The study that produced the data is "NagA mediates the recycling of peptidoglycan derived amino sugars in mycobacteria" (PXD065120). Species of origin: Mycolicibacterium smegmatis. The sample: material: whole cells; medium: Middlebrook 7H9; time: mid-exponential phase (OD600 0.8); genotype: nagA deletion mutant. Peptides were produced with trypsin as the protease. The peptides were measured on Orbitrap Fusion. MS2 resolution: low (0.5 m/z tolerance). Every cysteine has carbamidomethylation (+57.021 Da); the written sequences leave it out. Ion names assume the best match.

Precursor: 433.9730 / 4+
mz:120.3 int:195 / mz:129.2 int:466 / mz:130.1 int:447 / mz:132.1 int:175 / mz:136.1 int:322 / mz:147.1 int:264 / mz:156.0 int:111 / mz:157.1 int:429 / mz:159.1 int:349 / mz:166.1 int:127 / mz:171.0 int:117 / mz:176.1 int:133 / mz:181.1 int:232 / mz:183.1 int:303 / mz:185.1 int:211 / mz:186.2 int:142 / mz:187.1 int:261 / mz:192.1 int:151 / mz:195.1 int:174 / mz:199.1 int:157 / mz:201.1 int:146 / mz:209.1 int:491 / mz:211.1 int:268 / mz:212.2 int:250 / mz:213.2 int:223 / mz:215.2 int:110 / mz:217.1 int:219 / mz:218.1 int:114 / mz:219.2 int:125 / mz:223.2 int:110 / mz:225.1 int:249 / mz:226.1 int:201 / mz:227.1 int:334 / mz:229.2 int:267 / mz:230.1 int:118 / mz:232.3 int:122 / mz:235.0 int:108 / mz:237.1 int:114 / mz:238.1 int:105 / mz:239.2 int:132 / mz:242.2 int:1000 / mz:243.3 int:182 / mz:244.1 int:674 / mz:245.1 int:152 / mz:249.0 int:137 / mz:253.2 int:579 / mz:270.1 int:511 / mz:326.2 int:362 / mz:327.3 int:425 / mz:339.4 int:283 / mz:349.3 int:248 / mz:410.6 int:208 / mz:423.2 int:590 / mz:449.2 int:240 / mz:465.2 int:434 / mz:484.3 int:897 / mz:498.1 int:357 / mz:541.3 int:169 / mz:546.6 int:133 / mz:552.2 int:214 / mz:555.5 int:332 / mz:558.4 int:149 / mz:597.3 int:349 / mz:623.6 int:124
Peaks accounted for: b2 270.1, b3^2+ 185.1, y1-H2O 157.1, a1 129.2, a2 242.2, immonium F 120.3
Candidate: RLVGLFCQQGHFDR
P(correct): 0.85
Chemical formula: C76H117N25O20S
Backbone bonds with an ion: 2 of 13
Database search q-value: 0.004
Organism: Mycolicibacterium smegmatis